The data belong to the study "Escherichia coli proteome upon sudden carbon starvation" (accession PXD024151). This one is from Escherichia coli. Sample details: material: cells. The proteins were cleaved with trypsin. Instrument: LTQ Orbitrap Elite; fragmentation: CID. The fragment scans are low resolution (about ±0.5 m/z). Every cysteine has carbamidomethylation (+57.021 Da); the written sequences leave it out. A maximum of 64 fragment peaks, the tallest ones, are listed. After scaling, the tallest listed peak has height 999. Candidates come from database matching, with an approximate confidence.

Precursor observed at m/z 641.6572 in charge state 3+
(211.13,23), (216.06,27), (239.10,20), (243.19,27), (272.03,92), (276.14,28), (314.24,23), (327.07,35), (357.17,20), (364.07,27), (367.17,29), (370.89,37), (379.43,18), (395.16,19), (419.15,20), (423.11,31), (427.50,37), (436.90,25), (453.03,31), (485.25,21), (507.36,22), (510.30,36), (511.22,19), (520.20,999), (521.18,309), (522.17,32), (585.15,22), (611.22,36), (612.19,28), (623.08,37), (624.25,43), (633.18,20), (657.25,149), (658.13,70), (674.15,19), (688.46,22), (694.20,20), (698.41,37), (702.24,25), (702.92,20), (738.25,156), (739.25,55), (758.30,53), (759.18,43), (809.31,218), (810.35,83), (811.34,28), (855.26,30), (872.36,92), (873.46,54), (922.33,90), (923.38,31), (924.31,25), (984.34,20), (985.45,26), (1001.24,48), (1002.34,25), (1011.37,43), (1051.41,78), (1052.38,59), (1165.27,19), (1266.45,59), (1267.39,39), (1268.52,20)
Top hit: (pyro)-QANRGEVALENTHPFTR
Est. probability: 0.99
Mods: cyclisation to pyroglutamate on the N-terminus; Molecular formula: C82H127N27O27; Mass error: +5.3 ppm; Cleavages seen: 10 of 16; Stretches of unproven order: Q1-R4, G5-V7, T16-R17
Assignments: 520.20 [y4+], 521.18 [y4+ 13C], 809.31 [b8+], 738.25 [b7+], 657.25 [y5+], 872.36 [y7+], 922.33 [b9+], 810.35 [b8+ 13C], 1051.41 [b10+], 658.13 [y5+ 13C], 1052.38 [b10+ 13C], 1266.45 [b12+], 739.25 [b7+ 13C], 873.46 [y7+ 13C], 758.30 [y6+], 1267.39 [b12+ 13C], 611.22 [a6+], 423.11 [y3+], 923.38 [b9+ 13C], 453.03 [b4+], 276.14 [y2+], 702.24 [b13++], 984.34 [y8-NH3+]